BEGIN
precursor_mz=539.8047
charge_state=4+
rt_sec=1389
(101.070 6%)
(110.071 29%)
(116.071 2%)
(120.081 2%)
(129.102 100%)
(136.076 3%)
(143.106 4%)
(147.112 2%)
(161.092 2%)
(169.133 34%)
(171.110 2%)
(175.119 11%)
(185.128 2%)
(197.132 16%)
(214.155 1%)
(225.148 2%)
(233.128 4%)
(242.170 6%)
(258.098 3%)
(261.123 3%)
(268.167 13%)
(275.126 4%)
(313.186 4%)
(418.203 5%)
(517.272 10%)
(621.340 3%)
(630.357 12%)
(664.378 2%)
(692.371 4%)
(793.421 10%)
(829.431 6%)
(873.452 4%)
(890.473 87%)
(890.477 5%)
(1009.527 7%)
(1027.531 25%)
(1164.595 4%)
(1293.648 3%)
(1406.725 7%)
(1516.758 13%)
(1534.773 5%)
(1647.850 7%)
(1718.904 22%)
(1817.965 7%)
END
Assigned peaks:
y1 +R: 175.119
y3 +QD: 418.203
y4 +V: 517.272
y5 +L: 630.357
y6 +Y: 793.421
y7 +P: 890.473
y8 +H: 1027.531
y9 +H: 1164.595
y10 +E: 1293.648
y11 +I: 1406.725
y12 +Q: 1534.773
y13 +L: 1647.850
y14 +A: 1718.904
y15 +V: 1817.965
y7-NH3: 873.452
y8-H2O: 1009.527
y12-H2O: 1516.758
internal AL: 185.128
internal PY-CO: 233.128
internal PY: 261.123
internal PVA: 268.167
internal HH: 275.126
internal ALQ: 313.186
imm(Q): 101.070
imm(H): 110.071
imm(Y): 136.076
First choice: IKPVALQIEHHPYLVQDR - firm
Mods: none
Elemental formula: C99H158N28O26
Precursor mass error: -0.2 ppm
Intensity explained: 61%

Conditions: Digest: trypsin.